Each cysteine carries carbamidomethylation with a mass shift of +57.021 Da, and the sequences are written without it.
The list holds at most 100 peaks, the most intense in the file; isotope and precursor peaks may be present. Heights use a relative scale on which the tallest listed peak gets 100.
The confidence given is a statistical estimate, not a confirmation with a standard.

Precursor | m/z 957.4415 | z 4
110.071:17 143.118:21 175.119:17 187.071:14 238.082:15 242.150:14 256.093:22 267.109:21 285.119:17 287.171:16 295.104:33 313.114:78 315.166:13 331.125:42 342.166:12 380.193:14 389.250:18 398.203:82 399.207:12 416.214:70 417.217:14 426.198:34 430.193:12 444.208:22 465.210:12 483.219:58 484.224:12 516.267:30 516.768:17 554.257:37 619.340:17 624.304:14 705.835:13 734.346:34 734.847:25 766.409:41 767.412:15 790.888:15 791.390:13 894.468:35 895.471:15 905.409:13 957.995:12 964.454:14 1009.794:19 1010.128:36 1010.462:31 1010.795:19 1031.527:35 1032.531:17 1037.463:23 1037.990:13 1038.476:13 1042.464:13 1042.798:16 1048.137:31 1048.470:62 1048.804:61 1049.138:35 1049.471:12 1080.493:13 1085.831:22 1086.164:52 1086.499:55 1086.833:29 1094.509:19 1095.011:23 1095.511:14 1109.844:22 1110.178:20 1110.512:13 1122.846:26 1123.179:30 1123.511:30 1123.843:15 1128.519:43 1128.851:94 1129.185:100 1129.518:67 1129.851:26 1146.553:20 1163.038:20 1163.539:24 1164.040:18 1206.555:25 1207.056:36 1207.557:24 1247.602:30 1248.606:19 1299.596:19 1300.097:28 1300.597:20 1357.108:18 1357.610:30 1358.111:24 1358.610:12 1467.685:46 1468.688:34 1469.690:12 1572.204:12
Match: EGSGIGAIDSNLDWSHNFTNMLGYTDHQFTELTR
Reliability: high
Mods: none
Calculated monoisotopic mass: 3825.7329 Da
Error: +1.0 ppm
Matched intensity: 78%
Bonds covered: 22 of 33
Protein: Citrate synthase, mitochondrial (CS, O75390)
Position in protein: 223-256
Protein's organism: Homo sapiens
Precursor neutral mass: 3825.737 Da
Residues the ladder does not order: E1-G2, S3-G4, G6-A7, S10-L12, N17-M21, T30-E31, L32-T33
Fragment ions:
- 175.119: y1
- 389.250: y3
- 619.340: y5
- 766.409: y6
- 894.468: y7
- 1031.527: y8
- 516.267: y8 2+
- 1146.553: y9
- 1247.602: y10
- 624.304: y10 2+
- 705.835: y11 2+
- 1467.685: y12
- 734.346: y12 2+
- 790.888: y13 2+
- 1094.509: y18 2+
- 1163.038: y19 2+
- 1206.555: y20 2+
- 1299.596: y21 2+
- 1357.108: y22 2+
- 1009.794: y25 3+
- 1048.137: y26 3+
- 1085.831: y27 3+
- 1128.519: y29 3+
- 187.071: b2
- 331.125: b4
- 444.208: b5
- 256.093: b3-H2O
- 313.114: b4-H2O
- 426.198: b5-H2O
- 483.219: b6-H2O
- 554.257: b7-H2O
- 416.214: a5
- 242.150: internal-IGA
- 315.166: internal-SNL
- 430.193: internal-IDSN
- 110.071: Imm-H
- 417.217: a5 13C
- 484.224: b6-H2O 13C
- 516.768: y8 2+ 13C
- 734.847: y12 2+ 13C
- 767.412: y6 13C
- 791.390: y13 2+ 13C
- 895.471: y7 13C
- 1010.128: y25 3+ 13C
- 1010.462: y25 3+ 13C2
- 1010.795: y25 3+ 13C3
- 1032.531: y8 13C
- 1048.470: y26 3+ 13C
- 1048.804: y26 3+ 13C2
- 1049.138: y26 3+ 13C3
- 1086.164: y27 3+ 13C
- 1086.499: y27 3+ 13C2
- 1086.833: y27 3+ 13C3
- 1095.011: y18 2+ 13C
- 1095.511: y18 2+ 13C2
- 1128.851: y29 3+ 13C
- 1129.185: y29 3+ 13C2
- 1129.518: y29 3+ 13C3
- 1163.539: y19 2+ 13C
- 1164.040: y19 2+ 13C2
- 1207.056: y20 2+ 13C
- 1207.557: y20 2+ 13C2
- 1248.606: y10 13C
- 1300.097: y21 2+ 13C
- 1300.597: y21 2+ 13C2
- 1357.610: y22 2+ 13C
- 1358.111: y22 2+ 13C2
- 1358.610: y22 2+ 13C3
- 1468.688: y12 13C
- 1469.690: y12 13C2

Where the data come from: The biological source of the sample is Homo sapiens. Tissue homogenized, TCA precipitated, reduced/alkylated, Lys-C/trypsin in-solution digest, C18 SepPak desalting, high-pH reversed-phase prefractionation into 12 fractions; nano-LC C18 1 h gradient, Q Exactive HF, positive ESI, data-dependent Top12 HCD. Conditions of this sample: material: right atrium biopsy; clinical group: mitral valve regurgitation; fraction: 4. Protease for the digest: trypsin. Frag. method: HCD.